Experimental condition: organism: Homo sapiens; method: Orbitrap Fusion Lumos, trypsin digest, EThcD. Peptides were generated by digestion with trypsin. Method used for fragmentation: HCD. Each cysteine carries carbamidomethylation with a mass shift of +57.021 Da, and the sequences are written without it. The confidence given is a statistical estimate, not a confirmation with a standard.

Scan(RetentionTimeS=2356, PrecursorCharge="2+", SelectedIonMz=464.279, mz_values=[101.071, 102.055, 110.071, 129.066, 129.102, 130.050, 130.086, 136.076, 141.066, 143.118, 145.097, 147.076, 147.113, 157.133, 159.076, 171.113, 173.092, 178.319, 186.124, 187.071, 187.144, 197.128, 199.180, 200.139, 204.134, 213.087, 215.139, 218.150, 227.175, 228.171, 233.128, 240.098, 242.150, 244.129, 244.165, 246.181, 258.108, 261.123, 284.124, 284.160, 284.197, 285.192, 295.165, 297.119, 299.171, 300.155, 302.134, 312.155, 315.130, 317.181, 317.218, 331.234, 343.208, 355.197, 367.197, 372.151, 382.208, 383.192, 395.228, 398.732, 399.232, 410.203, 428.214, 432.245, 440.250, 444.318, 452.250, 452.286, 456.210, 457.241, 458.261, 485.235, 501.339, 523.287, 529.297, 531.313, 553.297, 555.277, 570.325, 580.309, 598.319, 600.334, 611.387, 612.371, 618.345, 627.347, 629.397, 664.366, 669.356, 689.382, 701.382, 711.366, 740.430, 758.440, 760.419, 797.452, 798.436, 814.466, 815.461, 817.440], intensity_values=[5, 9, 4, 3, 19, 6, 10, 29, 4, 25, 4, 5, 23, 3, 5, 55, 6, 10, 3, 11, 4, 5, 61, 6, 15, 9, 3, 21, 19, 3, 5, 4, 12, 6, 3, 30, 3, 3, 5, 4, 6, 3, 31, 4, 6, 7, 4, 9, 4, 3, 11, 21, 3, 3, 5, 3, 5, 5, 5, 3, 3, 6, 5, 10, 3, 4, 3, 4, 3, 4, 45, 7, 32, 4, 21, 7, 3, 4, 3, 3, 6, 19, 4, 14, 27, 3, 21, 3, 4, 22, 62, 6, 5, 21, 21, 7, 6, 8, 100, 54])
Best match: LLTAAPDVK - 0.99
Modified residues: none
Chemical formula: C42H74N10O13
Monoisotopic mass: 926.5437 Da
Explained intensity: 30%
Bonds covered: 7 of 8
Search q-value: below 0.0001
Neutral mass: 926.543 Da
What each peak is: 701.382 y7; 199.180 a2; 458.261 y4; 246.181 y2; 147.113 y1; 529.297 y5; 129.102 y1-H2O; 227.175 b2; 600.334 y6; 130.086 y1-NH3; 312.155 internal-PDV; 814.466 y8; 244.129 internal-TAA; 284.124 internal-APD; 383.192 internal-APDV; 452.286 b5-H2O; 440.250 y4-H2O; 398.732 y8-H2O²⁺; 228.171 y2-H2O; 664.366 b7-H2O
Probably mixed in: LGEQGLLAK (2+), giving 171.113 b2; 218.150 y2; 300.155 b3; 331.234 y3; 428.214 b4; 444.318 y4; 485.235 b5; 501.339 y5; 598.319 b6; 629.397 y6; 758.440 y7; 815.461 y8